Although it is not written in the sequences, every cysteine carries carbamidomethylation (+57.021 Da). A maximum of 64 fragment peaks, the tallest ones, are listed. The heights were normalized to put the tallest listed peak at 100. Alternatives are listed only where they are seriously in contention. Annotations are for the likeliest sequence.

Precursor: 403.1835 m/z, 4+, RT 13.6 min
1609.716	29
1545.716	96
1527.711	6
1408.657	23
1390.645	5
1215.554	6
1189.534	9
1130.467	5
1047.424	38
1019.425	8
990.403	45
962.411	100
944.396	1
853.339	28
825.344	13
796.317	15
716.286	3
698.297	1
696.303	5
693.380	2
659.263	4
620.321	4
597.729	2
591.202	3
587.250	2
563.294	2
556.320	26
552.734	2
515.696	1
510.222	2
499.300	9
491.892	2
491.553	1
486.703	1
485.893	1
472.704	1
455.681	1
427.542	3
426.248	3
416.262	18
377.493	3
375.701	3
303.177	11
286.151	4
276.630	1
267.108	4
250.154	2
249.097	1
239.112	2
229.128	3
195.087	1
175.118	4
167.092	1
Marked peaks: y1 +R = 175.118, y2 +Q = 303.177, y3 +I = 416.262, y4 +M[Oxidation] = 563.294, y5 +G = 620.321, y12+++ = 491.553, b2 +HE = 267.108, b4++ +ER = 276.630, b6 +ED = 796.317, b7 +G = 853.339, b8 +H = 990.403, b9 +G = 1047.424, b10++ +M[Oxidation] = 597.729, y2-NH3 = 286.151, y4-CH4SO = 499.300, y5-CH4SO = 556.320, y6-CH4SO = 693.380, y12-CH4SO = 1408.657, b2-H2O = 249.097, b8-H2O++ = 486.703, b9-NH3++ = 515.696, a2 = 239.112, a7 = 825.344, a9 = 1019.425, prec = 1609.716
Peptide call: HEEREDGHGM[Oxidation]IQR - secure, 99%
Modified residues: oxidation on M10 | Formula: C63H100N24O24S | Error: -0.9 ppm | Intensity explained: 51% | Protein match: Heat shock protein 27 (Hsp27, P02518) | Protein's organism: Drosophila melanogaster | Residues the ladder does not order: E3-R4, E5-D6

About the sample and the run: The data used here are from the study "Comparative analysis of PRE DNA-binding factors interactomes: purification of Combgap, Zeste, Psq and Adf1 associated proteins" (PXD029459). The sample is from Drosophila melanogaster. Sample conditions: strain: S2 cells; material: nuclear extract; extract: immunoprecipitation eluate. The peptides result from digestion with trypsin. Source instrument: Orbitrap Fusion Lumos.